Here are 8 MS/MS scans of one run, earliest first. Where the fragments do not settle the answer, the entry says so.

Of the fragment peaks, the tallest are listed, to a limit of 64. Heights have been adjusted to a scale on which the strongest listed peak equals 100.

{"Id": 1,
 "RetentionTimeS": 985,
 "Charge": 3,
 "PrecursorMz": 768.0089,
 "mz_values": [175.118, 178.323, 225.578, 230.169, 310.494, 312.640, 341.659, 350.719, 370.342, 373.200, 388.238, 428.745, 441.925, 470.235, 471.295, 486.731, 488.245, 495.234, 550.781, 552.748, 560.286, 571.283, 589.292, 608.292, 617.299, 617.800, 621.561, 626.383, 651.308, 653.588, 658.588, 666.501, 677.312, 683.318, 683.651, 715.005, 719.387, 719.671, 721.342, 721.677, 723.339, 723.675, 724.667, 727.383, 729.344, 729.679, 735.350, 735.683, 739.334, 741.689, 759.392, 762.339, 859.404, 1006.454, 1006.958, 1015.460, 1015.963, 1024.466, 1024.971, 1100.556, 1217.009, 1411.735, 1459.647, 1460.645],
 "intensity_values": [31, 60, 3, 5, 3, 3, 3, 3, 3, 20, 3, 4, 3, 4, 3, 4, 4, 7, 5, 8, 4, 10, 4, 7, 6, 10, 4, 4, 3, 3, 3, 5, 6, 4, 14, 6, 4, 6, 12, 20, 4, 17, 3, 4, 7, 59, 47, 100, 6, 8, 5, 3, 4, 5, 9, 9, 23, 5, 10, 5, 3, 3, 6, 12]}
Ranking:
- [TMT6plex]-ASVRGSS[Phospho]EDDEDTRTPDR (prob. 55%)
- [TMT6plex]-ASVRGS[Phospho]SEDDEDTRTPDR (prob. 45%)
Labelled peaks for the first candidate: y1 (175.12) | intact tag (230.17) | b5^2+ (350.72) | y6^2+ (373.20) | b2 (388.24) | b7-98^2+ (428.75) | y4-18 (470.24) | y4 (488.25) | y8^2+ (495.23) | b9-98^2+ (550.78) | y9^2+ (552.75) | b10-98^2+ (608.29) | b4-17 (626.38) | y6-18 (727.38) | precursor-98^3+ (735.35) | precursor-98^3+ isotope (735.68) | precursor-17^3+ (762.34) | b17-98^2+ (1015.46) | b9-98 (1100.56) | b12-98 (1459.65)

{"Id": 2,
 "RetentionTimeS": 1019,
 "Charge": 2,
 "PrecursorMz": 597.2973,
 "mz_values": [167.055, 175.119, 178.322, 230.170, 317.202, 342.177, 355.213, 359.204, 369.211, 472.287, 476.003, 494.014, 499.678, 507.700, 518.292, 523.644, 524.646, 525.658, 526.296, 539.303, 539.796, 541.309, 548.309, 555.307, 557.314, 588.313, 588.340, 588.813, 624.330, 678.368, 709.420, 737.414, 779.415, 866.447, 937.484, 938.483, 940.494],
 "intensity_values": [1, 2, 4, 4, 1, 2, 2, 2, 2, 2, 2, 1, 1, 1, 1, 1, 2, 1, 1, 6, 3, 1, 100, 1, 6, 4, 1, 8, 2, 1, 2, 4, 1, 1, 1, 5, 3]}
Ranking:
- [TMT6plex]-STHS[Phospho]LPSR (prob. 95%)
Labelled peaks: y1 (175.12) | intact tag (230.17) | b1 (317.20) | y3-17 (342.18) | y3 (359.20) | b5-98^2+ (369.21) | y4 (472.29) | y5-98 (541.31) | precursor-98^2+ (548.31) | b3 (555.31) | b4-98 (624.33) | y6-98 (678.37) | b5-98 (737.41) | y7-98 (779.42)

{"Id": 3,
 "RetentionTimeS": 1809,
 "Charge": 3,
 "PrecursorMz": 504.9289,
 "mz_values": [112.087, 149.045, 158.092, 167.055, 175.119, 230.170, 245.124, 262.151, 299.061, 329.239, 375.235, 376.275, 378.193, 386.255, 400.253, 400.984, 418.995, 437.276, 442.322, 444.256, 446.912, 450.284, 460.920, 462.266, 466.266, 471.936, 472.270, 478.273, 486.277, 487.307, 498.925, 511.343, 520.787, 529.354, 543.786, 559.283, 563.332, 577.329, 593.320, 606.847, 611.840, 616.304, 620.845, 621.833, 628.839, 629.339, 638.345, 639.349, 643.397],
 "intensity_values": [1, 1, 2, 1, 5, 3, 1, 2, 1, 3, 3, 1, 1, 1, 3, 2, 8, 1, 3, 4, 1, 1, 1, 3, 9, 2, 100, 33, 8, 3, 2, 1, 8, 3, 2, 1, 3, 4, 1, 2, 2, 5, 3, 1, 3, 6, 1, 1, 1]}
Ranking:
- [TMT6plex]-VLSNRGDS[Phospho]LSR (prob. 99%)
Labelled peaks: Imm-R-17 (112.09) | y1-17 (158.09) | y1 (175.12) | intact tag (230.17) | y2-17 (245.12) | y2 (262.15) | b1 (329.24) | y3 (375.24) | b5^2+ (400.25) | b2 (442.32) | y4-98 (444.26) | precursor-98^3+ (472.27) | b7^2+ (486.28) | precursor-18^3+ (498.93) | b3-18 (511.34) | b8-98^2+ (520.79) | b3 (529.35) | y10-98^2+ (543.79) | y5-98 (559.28) | b9-98^2+ (577.33) | y6-98 (616.30) | b10-98^2+ (620.85) | b4 (643.40)

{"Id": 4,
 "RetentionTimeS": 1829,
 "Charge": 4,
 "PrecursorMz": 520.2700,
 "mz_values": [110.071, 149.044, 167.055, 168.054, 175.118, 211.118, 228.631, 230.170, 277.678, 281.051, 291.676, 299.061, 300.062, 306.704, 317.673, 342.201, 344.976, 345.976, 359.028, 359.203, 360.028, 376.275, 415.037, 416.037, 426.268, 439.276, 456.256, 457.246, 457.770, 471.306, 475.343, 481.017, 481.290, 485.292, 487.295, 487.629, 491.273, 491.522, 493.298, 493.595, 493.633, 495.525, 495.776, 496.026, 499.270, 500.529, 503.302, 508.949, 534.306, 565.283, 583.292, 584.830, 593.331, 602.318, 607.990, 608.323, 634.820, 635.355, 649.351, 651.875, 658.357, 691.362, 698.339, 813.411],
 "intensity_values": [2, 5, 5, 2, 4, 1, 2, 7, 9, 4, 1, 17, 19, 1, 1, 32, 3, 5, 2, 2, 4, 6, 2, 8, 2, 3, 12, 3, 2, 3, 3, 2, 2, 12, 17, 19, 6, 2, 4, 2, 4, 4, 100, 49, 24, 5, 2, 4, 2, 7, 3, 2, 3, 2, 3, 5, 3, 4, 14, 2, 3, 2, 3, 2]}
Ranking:
- [TMT6plex]-SVS[Phospho]PLRSETEARPPSR (prob. 80%)
- [TMT6plex]-S[Phospho]VSPLRSETEARPPSR (prob. 15%)
Labelled peaks for the first candidate: y1 (175.12) | y4^2+ (228.63) | intact tag (230.17) | y6^2+ (342.20) | y3 (359.20) | b6-98^2+ (426.27) | y4 (456.26) | y8^2+ (457.25) | b3-98 (485.29) | precursor-98^4+ (495.78) | precursor-98^4+ isotope (496.03) | y13^3+ (499.27) | b8-98^2+ (534.31) | y10^2+ (565.28) | b8^2+ (583.29) | b9-98^2+ (584.83) | y11-17^2+ (634.82) | b10-98^2+ (649.35) | y12-17^2+ (691.36) | b10^2+ (698.34)

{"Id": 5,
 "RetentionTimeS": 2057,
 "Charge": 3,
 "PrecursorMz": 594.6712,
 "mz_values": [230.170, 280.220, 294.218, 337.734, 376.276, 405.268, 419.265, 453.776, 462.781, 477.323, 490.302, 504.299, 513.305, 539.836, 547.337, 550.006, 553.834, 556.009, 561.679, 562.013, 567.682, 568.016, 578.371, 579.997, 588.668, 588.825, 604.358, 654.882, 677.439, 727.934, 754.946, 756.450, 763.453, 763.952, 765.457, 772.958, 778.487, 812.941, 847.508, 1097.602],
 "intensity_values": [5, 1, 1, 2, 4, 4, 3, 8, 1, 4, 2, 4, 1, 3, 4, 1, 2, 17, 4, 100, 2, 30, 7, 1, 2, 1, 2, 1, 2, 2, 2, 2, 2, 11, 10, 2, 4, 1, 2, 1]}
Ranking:
- [TMT6plex]-K[TMT6plex]SYS[Phospho]TVTTK[TMT6plex] (prob. 95%)
Labelled peaks: intact tag (230.17) | b1^2+ (294.22) | b2^2+ (337.73) | y1 (376.28) | b3^2+ (419.27) | b4-98^2+ (453.78) | y2 (477.32) | b5-98^2+ (504.30) | b6-98^2+ (553.83) | precursor-98^3+ (562.01) | y3 (578.37) | precursor-18^3+ (588.67) | b7-98^2+ (604.36) | b8-98^2+ (654.88) | y4 (677.44) | y5 (778.49) | y6-98 (847.51) | y8-98 (1097.60)

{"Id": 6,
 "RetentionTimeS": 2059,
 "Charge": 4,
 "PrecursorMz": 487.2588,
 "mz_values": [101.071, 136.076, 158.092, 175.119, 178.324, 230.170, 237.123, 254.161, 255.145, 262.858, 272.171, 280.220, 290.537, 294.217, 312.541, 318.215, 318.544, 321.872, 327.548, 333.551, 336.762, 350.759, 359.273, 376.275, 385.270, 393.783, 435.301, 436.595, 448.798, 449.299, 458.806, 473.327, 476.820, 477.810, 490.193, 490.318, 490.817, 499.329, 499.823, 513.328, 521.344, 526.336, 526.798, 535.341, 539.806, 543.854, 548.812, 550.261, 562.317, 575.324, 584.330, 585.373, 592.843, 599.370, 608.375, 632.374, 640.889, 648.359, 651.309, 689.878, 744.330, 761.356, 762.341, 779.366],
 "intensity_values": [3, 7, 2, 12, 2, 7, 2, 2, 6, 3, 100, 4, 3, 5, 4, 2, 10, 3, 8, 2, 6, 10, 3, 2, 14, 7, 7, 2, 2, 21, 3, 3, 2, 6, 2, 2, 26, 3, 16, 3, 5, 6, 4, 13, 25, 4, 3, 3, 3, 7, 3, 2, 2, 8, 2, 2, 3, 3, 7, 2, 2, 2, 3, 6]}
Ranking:
- [TMT6plex]-K[TMT6plex]IS[Phospho]QTAQTYDPR (prob. 98%)
Labelled peaks: Imm-Q (101.07) | Imm-Y (136.08) | y1-17 (158.09) | y1 (175.12) | intact tag (230.17) | y2-18 (254.16) | y2-17 (255.15) | y2 (272.17) | b1^2+ (294.22) | b2^2+ (350.76) | b3-98^2+ (385.27) | b4-98^2+ (449.30) | b5-98^2+ (499.82) | b6-98^2+ (535.34) | b5-18^2+ (539.81) | b5^2+ (548.81) | y4 (550.26) | b6-18^2+ (575.32) | b6^2+ (584.33) | b7-98^2+ (599.37) | b7^2+ (648.36) | y5 (651.31) | b8-18^2+ (689.88) | y6-18 (761.36) | y6-17 (762.34) | y6 (779.37)

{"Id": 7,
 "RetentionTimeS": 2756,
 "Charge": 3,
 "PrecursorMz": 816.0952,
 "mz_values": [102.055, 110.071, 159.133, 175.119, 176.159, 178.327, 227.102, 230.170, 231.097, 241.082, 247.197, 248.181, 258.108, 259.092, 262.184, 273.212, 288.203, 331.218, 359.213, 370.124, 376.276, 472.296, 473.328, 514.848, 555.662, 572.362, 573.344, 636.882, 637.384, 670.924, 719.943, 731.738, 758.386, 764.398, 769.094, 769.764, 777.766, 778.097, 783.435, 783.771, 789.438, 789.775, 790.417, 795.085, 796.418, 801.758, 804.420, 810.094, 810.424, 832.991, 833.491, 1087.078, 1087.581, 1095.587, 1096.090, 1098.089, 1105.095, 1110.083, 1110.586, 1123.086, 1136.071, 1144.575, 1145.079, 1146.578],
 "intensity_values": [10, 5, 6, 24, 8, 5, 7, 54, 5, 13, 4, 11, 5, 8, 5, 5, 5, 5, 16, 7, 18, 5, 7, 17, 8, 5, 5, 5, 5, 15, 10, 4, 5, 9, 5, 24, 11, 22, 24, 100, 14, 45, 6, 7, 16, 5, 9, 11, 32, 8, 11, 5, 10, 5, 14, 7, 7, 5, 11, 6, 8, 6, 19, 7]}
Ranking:
- [TMT6plex]-ELTY[Phospho]QTEEDRK[TMT6plex]NILR (prob. 45%)
- [TMT6plex]-ELTY[Phospho]QTEEDRK[TMT6plex]NLLR (prob. 45%)
- [TMT6plex]-ELTYQT[Phospho]EEDRK[TMT6plex]NILR (prob. 5%)
Labelled peaks for the first candidate: Imm-E (102.06) | y1 (175.12) | intact tag (230.17) | y2 (288.20) | a1 (331.22) | b1 (359.21) | b2 (472.30) | y6^2+ (514.85) | y7^2+ (572.36) | b3 (573.34) | y8^2+ (636.88) | y8^2+ isotope (637.38) | precursor-98^3+ (783.44) | precursor-18^3+ (810.09) | precursor-17^3+ (810.42)

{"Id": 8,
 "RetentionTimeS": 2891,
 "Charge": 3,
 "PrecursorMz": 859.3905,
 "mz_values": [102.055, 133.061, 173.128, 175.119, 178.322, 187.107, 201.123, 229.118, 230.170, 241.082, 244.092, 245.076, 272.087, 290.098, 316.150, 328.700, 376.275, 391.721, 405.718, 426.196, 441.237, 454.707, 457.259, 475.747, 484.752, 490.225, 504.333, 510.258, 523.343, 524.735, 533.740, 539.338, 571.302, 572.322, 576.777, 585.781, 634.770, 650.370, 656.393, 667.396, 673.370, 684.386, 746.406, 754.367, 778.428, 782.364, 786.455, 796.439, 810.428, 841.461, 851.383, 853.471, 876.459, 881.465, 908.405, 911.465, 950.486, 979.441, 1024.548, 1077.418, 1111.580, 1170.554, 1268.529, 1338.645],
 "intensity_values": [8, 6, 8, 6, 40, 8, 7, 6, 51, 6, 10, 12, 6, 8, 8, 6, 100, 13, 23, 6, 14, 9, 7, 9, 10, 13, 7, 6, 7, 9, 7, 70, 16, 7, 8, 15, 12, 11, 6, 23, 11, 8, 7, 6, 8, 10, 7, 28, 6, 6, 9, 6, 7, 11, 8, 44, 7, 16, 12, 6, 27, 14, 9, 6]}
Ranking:
- [TMT6plex]-TGS[Phospho]NIS[Phospho]GASSDVSLDEQYK[TMT6plex] (prob. 75%)
- [TMT6plex]-T[Phospho]GSNIS[Phospho]GASSDVSLDEQYK[TMT6plex] (prob. 25%)
Labelled peaks for the first candidate: Imm-E (102.06) | internal SL-28 (173.13) | internal VS (187.11) | internal SL (201.12) | internal LD (229.12) | intact tag (230.17) | internal DE (245.08) | internal SSD-18 (272.09) | internal SSD (290.10) | internal SLD (316.15) | y1 (376.28) | b3-98 (457.26) | y2 (539.34) | b4-98 (571.30) | y3-17 (650.37) | y3 (667.40) | b5-98 (684.39) | a5 (754.37) | y4-18 (778.43) | b5 (782.36) | y4 (796.44) | b6-98 (851.38) | b7-98 (908.41) | y5 (911.47) | b8-98 (979.44) | y6 (1024.55) | b8 (1077.42) | y7 (1111.58) | b11-98 (1268.53)

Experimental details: Sample from Mus musculus. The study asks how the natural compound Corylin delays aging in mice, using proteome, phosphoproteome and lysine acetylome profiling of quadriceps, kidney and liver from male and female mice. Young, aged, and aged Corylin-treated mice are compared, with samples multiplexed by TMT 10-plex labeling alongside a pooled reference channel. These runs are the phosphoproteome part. Sample conditions: strain: C57BL/6J; material: quadriceps muscle; extract: TiO2 phosphopeptide enrichment (acetyl-lysine flow-through); sex: female; mixed groups: young, aged, aged + Corylin, pooled reference. The digest was prepared with trypsin. Measurements were performed with Orbitrap Fusion Lumos as the instrument.